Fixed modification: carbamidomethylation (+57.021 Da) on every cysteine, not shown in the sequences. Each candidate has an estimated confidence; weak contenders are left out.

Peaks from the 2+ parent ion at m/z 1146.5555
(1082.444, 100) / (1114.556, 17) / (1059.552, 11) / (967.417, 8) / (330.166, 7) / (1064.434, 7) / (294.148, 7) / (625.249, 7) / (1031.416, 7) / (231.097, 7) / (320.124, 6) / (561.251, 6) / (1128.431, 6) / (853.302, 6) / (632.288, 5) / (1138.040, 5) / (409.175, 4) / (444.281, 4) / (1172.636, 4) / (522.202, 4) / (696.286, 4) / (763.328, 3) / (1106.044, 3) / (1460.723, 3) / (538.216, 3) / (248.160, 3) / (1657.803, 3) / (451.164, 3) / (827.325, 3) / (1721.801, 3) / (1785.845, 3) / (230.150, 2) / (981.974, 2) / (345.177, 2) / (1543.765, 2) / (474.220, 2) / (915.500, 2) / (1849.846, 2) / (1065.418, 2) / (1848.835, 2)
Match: TEVLQNM(+15.99)CQIGSSNRNPVTK
Estimated probability: 0.99
Modified residues: oxidation on M7; Calculated monoisotopic mass: 2291.0998 Da; Mass error: -1.5 ppm; Explained intensity: 29%; Cleavages seen: 10 of 19; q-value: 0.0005; Source protein: Fibrillin-1 (FBN1, P35555); Protein positions: 2341-2360; Protein's organism: Homo sapiens; Measured neutral mass: 2291.096 Da; Specificity: one end was not made by the enzyme
Peaks accounted for:
ion	m/z
precursor-CH4SO^2+	1114.556
y10	1059.552
b3	330.166
b2	231.097
precursor-NH3^2+	1138.040
y4	444.281
y11	1172.636
y13	1460.723
y2	248.160
y15-CH4SO	1657.803
y15	1721.801
y2-H2O	230.150
y17^2+	981.974
IGSS internal	345.177
y14-CH4SO	1543.765
y8	915.500
y16	1849.846
b16	1848.835

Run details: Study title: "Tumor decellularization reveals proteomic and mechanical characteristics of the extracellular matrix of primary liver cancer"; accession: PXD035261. Organism(s): Homo sapiens. Digestion was done with trypsin. MS/MS on Orbitrap Fusion Lumos, fragmentation by HCD.